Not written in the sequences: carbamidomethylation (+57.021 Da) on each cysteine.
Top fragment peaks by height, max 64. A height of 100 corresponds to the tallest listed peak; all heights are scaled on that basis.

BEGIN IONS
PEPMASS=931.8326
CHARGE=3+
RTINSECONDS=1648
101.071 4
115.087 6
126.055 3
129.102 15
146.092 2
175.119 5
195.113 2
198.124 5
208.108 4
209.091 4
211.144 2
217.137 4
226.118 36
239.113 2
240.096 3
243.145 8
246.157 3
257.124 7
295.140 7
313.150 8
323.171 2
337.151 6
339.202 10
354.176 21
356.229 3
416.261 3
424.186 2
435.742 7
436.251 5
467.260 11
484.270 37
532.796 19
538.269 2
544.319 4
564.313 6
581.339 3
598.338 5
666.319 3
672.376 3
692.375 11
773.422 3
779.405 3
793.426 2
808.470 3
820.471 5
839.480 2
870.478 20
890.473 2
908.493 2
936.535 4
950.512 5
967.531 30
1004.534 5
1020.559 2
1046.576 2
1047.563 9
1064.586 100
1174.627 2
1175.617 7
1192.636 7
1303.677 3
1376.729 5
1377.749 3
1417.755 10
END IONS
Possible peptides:
1) MLKPQPLQQPSQPQQPPPTQQAVAR (very high)
Precursor mass error: +0.1 ppm
Matched intensity: 82%
Bonds covered: 14 of 24
Precursor neutral mass: 2792.476 Da
Order taken from the database: M1-Q5, P6-L7, P10-Q12, P13-Q14, Q15-P16, A22-V23
Matched peaks: [(1064.586, "b(9)"), (484.270, "y(9)++"), (226.118, "internal PQ"), (967.531, "y(9)"), (354.176, "internal QQP"), (870.478, "y(8)"), (532.796, "b(9)++"), (467.260, "internal QPLQ"), (692.375, "internal PQPLQQ"), (1417.755, "y(13)"), (339.202, "internal QPL"), (1047.563, "b(9)-NH3"), (313.150, "internal QPS"), (1175.617, "y(11)-NH3"), (1192.636, "y(11)"), (435.742, "y(8)++"), (257.124, "internal QQ"), (295.140, "internal QPS-H2O"), (564.313, "internal PQPLQ"), (598.338, "b(5)"), (1376.729, "b(12)"), (198.124, "internal PQ-CO"), (950.512, "y(9)-NH3"), (175.119, "y(1)"), (101.071, "Imm-Q"), (936.535, "b(8)"), (544.319, "y(5)"), (217.137, "a(2)"), (773.422, "y(7)"), (246.157, "y(2)"), (672.376, "y(6)"), (666.319, "internal PSQPQQ"), (808.470, "b(7)"), (1303.677, "y(12)-NH3"), (416.261, "y(4)"), (195.113, "internal PP"), (211.144, "internal PL"), (1174.627, "y(11)-H2O"), (323.171, "internal PQP"), (1046.576, "b(9)-H2O")]

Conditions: The sample: run type: standard. Peptide fragmentation: HCD. No biological sample was used; the peptides were synthesised.